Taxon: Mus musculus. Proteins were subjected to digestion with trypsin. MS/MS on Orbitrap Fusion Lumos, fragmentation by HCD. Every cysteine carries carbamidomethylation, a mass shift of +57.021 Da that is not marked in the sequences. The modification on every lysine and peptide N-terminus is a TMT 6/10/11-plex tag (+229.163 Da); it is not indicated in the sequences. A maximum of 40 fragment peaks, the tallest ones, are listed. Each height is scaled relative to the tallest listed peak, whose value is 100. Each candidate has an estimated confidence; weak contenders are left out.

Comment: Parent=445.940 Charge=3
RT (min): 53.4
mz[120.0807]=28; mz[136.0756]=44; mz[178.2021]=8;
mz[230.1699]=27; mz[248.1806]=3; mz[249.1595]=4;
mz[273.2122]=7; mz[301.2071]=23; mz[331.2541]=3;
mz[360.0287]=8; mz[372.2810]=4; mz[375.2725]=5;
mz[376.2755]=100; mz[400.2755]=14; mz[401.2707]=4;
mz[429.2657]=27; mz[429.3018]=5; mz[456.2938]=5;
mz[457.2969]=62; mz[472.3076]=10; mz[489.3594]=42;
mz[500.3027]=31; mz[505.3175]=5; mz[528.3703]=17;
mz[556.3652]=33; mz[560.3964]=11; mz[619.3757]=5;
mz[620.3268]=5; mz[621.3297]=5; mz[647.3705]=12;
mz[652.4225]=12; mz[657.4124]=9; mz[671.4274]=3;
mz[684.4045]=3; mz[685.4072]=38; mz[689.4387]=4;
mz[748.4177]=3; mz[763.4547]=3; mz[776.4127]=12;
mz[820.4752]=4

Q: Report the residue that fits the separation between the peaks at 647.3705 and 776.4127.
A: The match is glutamate (E): gap 129.0422, residue mass 129.0426.

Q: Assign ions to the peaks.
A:
- y1, 376.2755
- y2, 489.3594
- b3, 500.3027
- Imm-F, 120.0807
- intact tag, 230.1699
- b2, 429.2657
- b1, 301.2071
- b4, 647.3705
- b5, 776.4127
- y3, 560.3964
- a3, 472.3076
- a1, 273.2122
- a4, 619.3757
- y4, 689.4387
- a2, 401.2707
- a5, 748.4177
- y4-H2O, 671.4274

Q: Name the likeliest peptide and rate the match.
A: {"AQAFEAIK": "confident"}
Probable co-eluting peptide: AVGVEYIK, charge 3, m/z 446.28; its peaks: b2 400.2755, b3 457.2969, b4 556.3652, y3 652.4225, b5 685.4072